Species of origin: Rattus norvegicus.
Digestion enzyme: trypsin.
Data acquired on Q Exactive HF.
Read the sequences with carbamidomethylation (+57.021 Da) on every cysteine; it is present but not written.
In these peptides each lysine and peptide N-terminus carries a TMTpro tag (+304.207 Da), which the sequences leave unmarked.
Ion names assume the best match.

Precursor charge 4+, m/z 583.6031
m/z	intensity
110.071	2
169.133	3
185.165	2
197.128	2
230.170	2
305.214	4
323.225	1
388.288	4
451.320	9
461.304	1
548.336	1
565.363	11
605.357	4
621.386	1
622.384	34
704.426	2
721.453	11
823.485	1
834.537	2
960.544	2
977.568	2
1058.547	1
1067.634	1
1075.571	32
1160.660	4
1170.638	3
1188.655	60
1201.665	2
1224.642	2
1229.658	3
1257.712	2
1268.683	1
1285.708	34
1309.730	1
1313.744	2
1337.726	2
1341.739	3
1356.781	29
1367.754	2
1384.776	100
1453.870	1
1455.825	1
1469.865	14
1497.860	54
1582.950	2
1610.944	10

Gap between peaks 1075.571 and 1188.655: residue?
Here the gap is 113.084, a match for leucine or isoleucine (L/I) with its residue mass of 113.084.

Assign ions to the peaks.
451.320 y1 +K, 565.363 y2 +N, 622.384 y3 +G, 721.453 y4 +V, 834.537 y5 +L, 823.485 b5, 960.544 b6 +H, 1075.571 b7 +D, 1188.655 b8 +L, 1285.708 b9 +P, 1384.776 b10 +V, 1497.860 b11 +I, 1610.944 b12 +L, 548.336 y2-17, 605.357 y3-17, 704.426 y4-17, 1058.547 b7-17, 1170.638 b8-18, 1268.683 b9-17, 1367.754 b10-17, 1160.660 a8, 1257.712 a9, 1356.781 a10, 1469.865 a11, 1582.950 a12, 169.133 internal PV-28, 197.128 internal PV, 110.071 imm H, 305.214 tag ion

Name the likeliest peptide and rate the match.
* AGRPHHDLPVILVGNK, high

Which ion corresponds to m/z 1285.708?
For m/z 1285.708, the assignment is b9: the first 9 residues (AGRPHHDLP), charge 1+.

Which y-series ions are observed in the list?
y1, y2, y3, y4 and y5.

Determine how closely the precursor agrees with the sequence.
Using the theoretical m/z of 583.6031, one obtains an error of 0.0 ppm.